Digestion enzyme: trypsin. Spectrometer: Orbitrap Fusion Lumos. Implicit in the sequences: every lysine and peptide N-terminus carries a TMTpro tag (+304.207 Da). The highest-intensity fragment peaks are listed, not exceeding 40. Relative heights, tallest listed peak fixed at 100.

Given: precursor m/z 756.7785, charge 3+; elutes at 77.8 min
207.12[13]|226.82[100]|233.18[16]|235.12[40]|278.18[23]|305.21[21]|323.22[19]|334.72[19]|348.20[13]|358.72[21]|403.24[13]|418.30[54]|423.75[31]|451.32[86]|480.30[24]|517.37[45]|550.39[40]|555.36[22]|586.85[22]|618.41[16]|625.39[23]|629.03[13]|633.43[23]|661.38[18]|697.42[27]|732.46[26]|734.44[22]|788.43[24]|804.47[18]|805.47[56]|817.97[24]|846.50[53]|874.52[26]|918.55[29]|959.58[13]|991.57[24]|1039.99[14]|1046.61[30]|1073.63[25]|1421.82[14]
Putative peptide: IVTNNLNVANTLM[Oxidation]VK (near certain, 99%)
PTMs: oxidation on M13
Elemental formula: C87[13C]14H176N22[15N]4O29S
Precursor error: -1.4 ppm
Bond coverage: 10 of 14
Measured neutral mass: 2267.314 Da
What each peak is: intact tag = 305.21 | b1 = 418.30 | y1 = 451.32 | b2 = 517.37 | y2 = 550.39 | b3 = 618.41 | y3-CH4SO = 633.43 | y3 = 697.42 | b4 = 732.46 | b5 = 846.50 | b6 = 959.58 | b7 = 1073.63